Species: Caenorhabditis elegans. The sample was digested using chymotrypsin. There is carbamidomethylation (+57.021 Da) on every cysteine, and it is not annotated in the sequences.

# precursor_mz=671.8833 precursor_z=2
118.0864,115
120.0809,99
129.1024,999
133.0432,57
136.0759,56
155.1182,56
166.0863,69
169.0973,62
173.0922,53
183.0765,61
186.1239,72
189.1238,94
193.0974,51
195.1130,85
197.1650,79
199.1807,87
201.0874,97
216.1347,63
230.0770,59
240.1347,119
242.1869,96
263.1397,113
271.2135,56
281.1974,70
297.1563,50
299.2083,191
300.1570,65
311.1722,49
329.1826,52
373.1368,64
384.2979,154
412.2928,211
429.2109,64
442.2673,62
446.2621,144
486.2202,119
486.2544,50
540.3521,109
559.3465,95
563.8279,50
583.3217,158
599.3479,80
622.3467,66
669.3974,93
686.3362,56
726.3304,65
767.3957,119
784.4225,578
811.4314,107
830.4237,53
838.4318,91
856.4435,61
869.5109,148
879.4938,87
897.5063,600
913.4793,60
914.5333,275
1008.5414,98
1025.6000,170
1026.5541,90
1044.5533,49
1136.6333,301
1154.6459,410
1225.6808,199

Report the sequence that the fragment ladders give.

The precursor m/z of 671.8833 at charge 2+ translates to a neutral mass of 1341.752 Da.

We read the y series from the C-terminus, starting from water plus a proton (19.018):
y1 118.0864: +99.0686 = V
y2 189.1238: +71.0374 = A
y4 446.2621: +257.1383 = a gap that may be E + K, or R + T (this step gives no order)
y5 559.3465: +113.0844 = L/I
y 1044.5533: +485.2068 = residues left unassigned
MH+ - last y ion: 298.21 = residues left unassigned

b ions, from the N-terminus, starting at a proton (1.007):
b2 186.1239: +185.1166 = a gap that may be G + K (this step gives no order)
b3 299.2083: +113.0844 = L/I
b4 412.2928: +113.0845 = L/I
b5 540.3521: +128.0593 = Q
b6 669.3974: +129.0453 = E
b7 784.4225: +115.0251 = D
b8 897.5063: +113.0838 = L/I
b9 1025.6000: +128.0937 = K
b10 1154.6459: +129.0459 = E
b11 1225.6808: +71.0349 = A
Remainder from the last b ion to MH+ minus water: 99.07 = V

These steps get as far as [185.1166]LLQEDLKEAV, leaving the gaps open. L is written for L/I.

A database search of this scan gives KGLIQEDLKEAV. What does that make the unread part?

- KG: calculated 185.116, observed 185.1166
The whole peptide comes to 1341.750 Da, against 1341.752 measured.

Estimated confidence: 0.99
Ions assigned: 897.5063 -> b8, 784.4225 -> b7, 1154.6459 -> b10, 1136.6333 -> b10-H2O, 412.2928 -> b4, 1225.6808 -> b11, 299.2083 -> b3, 1025.6000 -> b9, 384.2979 -> a4, 869.5109 -> a8, 446.2621 -> y4, 767.3957 -> b7-NH3, 486.2202 -> internal IQED, 118.0864 -> y1, 540.3521 -> b5, 201.0874 -> internal EA, 242.1869 -> internal LK, 559.3465 -> y5, 189.1238 -> y2, 669.3974 -> b6, 1026.5541 -> y9-H2O, 879.4938 -> b8-H2O, 186.1239 -> b2, 281.1974 -> b3-H2O, 300.1570 -> y3-H2O, 373.1368 -> internal QED, 169.0973 -> b2-NH3, 442.2673 -> internal LKEA, 183.0765 -> internal EA-H2O, 271.2135 -> a3, 173.0922 -> internal EA-CO, 329.1826 -> internal KEA, 486.2544 -> internal EDLK, 1044.5533 -> y9, 311.1722 -> internal KEA-H2O